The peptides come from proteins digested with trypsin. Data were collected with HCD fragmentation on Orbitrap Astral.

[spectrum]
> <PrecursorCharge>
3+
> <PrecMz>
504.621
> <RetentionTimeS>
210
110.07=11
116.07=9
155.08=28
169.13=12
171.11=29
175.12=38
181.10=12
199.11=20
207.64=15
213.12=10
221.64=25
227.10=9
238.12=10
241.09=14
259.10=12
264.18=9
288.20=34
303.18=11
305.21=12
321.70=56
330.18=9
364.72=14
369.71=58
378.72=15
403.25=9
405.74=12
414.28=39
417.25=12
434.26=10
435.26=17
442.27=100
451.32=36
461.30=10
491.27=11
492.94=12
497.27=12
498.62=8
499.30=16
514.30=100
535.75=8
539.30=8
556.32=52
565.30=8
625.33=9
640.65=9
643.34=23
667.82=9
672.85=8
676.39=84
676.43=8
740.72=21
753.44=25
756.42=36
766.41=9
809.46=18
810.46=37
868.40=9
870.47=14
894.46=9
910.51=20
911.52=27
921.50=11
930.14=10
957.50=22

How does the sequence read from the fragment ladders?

The precursor at m/z 504.621 with charge 3+ has a neutral mass of 1510.841 Da.

Beginning at water plus a proton (19.018), read the y ions from the C-terminus:
y1 175.12: +156.10 = R
y2 288.20: +113.08 = L/I
y3 417.25: +129.05 = E
y4 514.30: +97.05 = P
y5 643.34: +129.04 = E
y7 870.47: +227.13 = a mass that would fit A + R, or L/I + N, or Q + V
y8 957.50: +87.03 = S
From the end of the y ladder to the whole peptide (MH+): 554.35 = a mass that would fit H + L/I, after taking off the terminal +304.21

The b series goes from the N-terminus, and its starting value is a proton (1.007):
b1 442.27: +441.26 = H with the terminal +304.21
b ion 756.42: +314.15 = a mass that would fit Q + W

b 442.27 plus y 957.50 differs from the neutral mass plus two protons by 113.09 = L/I
b 756.42 plus y 870.47 differs from the neutral mass plus two protons by 114.03 = N
b 756.42 plus y 643.34 differs from the neutral mass plus two protons by 113.10 = L/I

The matching peptide is [TMTpro]-HISNLEPELR; 1510.843 Da is its calculated mass. These steps cannot tell L from I.

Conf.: firm, 99%
Annotation: 110.07: Imm-H; 175.12: y1; 199.11: int. EP-CO; 221.64: b1 2+; 227.10: int. EP; 288.20: y2; 305.21: tag ion; 321.70: b3 2+; 369.71: b4-H2O 2+; 378.72: b4 2+; 414.28: a1; 417.25: y3; 435.26: b5 2+; 442.27: b1; 491.27: b6-NH3 2+; 497.27: y4-NH3; 498.62: precursor-H2O 3+; 514.30: y4; 625.33: y5-H2O; 643.34: y5; 756.42: b4; 870.47: y7; 957.50: y8